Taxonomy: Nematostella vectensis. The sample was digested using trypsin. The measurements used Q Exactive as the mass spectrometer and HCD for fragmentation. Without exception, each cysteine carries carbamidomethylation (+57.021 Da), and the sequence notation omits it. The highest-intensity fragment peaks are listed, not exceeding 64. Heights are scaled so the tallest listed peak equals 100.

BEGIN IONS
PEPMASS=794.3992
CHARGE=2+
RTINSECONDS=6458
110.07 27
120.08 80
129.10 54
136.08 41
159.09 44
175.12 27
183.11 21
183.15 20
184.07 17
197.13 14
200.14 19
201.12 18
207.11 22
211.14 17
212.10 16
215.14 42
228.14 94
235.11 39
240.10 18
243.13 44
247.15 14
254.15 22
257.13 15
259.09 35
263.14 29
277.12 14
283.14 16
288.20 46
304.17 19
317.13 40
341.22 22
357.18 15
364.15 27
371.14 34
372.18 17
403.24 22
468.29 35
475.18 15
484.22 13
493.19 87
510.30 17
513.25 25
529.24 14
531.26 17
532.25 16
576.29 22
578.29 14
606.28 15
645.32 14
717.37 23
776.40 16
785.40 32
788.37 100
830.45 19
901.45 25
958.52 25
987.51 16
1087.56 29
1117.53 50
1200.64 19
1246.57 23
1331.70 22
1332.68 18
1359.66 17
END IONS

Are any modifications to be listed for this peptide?
No modifications to list.

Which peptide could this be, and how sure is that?
QQMLEQIQWDIR, very likely, 90%

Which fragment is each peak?
159.09: imm W, 175.12: y1, 240.10: b2-NH3, 257.13: b2, 288.20: y2, 371.14: b3-NH3, 403.24: y3, 484.22: b4-NH3, 717.37: y5, 785.40: p-H2O++, 830.45: y6, 958.52: y7, 1087.56: y8, 1200.64: y9, 1331.70: y10

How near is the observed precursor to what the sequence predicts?
Theory gives m/z 794.4010; the error is then -2.3 ppm.

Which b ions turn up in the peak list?
b2.